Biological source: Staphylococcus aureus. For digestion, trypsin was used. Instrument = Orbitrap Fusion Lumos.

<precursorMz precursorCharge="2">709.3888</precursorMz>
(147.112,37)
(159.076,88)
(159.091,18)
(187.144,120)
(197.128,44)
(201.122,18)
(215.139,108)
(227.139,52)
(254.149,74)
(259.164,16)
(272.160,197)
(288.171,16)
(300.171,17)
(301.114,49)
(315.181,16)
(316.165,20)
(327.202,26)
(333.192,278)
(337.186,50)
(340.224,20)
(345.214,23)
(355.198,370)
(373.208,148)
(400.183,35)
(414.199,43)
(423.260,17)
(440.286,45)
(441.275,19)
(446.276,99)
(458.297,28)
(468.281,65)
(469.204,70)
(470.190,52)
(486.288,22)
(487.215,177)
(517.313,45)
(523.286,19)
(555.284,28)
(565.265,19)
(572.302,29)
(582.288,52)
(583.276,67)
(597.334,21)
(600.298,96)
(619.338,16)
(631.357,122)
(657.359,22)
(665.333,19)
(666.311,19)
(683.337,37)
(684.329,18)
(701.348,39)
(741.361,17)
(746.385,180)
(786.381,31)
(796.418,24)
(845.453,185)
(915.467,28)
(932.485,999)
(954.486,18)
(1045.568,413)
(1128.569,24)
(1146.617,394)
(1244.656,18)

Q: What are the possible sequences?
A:
1. TGLTISVDNAIWK (confidence 99%)

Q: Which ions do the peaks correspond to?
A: 147.112 -> y1, 159.076 -> b2, 159.091 -> Imm-W, 187.144 -> int LT-CO, 197.128 -> int LT-H2O, 201.122 -> int IS, 215.139 -> int LT, 254.149 -> b3-H2O, 272.160 -> b3, 300.171 -> int IW, 301.114 -> int DNA, 315.181 -> y2-H2O, 316.165 -> y2-NH3, 333.192 -> y2, 345.214 -> a4, 355.198 -> b4-H2O, 373.208 -> b4, 400.183 -> int VDNA, 414.199 -> int DNAI, 446.276 -> y3, 458.297 -> a5, 468.281 -> b5-H2O, 486.288 -> b5, 517.313 -> y4, 523.286 -> y9++, 631.357 -> y5, 746.385 -> y6, 845.453 -> y7, 932.485 -> y8, 954.486 -> b10-H2O, 1045.568 -> y9, 1146.617 -> y10

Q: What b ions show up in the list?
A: b2, b3, b4 and b5.

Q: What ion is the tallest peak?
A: m/z 932.485, ion y8, the last 8 residues (SVDNAIWK), charge 1+.